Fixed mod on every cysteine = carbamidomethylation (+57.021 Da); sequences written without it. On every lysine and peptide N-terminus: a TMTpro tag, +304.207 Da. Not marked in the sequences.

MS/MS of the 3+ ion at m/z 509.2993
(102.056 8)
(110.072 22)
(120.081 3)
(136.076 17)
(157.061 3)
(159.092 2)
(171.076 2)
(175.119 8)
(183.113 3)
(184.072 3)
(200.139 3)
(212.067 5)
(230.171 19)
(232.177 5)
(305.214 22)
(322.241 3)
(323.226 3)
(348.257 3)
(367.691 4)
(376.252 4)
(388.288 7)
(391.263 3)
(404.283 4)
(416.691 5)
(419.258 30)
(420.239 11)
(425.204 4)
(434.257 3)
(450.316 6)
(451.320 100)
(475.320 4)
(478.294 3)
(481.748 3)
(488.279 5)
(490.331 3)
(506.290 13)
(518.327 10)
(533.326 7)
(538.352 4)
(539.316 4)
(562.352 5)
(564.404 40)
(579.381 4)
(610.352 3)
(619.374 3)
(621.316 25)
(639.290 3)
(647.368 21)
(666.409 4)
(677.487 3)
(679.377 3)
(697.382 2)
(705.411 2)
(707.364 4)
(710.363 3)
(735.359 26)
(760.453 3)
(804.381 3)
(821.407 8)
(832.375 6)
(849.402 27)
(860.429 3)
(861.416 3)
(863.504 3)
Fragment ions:
- y1 +K, 451.320
- y2 +I, 564.404
- y3 +L, 677.487
- b1 +N, 419.258
- b2 +S, 506.290
- b3 +D, 621.316
- b4 +N, 735.359
- b5 +N, 849.402
- b2-18, 488.279
- b5-17, 832.375
- a1, 391.263
- a2, 478.294
- a4, 707.364
- a5, 821.407
- tag ion, 305.214
Sequence: NSDNNLIK
Confidence in the match: high, 99%
Modifications: only the fixed ones
Chemical formula: C53[13C]14H114N14[15N]4O21
Error: +0.2 ppm
Intensity explained: 54%
Protein: GDP-mannose 3,5-epimerase (At5g28840, Q93VR3)
Measured neutral mass: 1524.876 Da

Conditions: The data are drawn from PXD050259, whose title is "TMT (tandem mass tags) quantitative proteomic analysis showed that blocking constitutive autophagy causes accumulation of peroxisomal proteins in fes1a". The sample comes from Arabidopsis thaliana. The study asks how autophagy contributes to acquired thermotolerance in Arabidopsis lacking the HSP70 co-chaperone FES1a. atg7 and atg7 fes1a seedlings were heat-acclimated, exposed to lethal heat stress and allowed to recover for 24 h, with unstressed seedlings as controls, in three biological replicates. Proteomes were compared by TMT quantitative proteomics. Recorded for this sample: material: seedlings; medium: MS solid medium. The enzyme used for digestion was trypsin. Spectra were acquired by HCD fragmentation; the instrument was Q Exactive HF.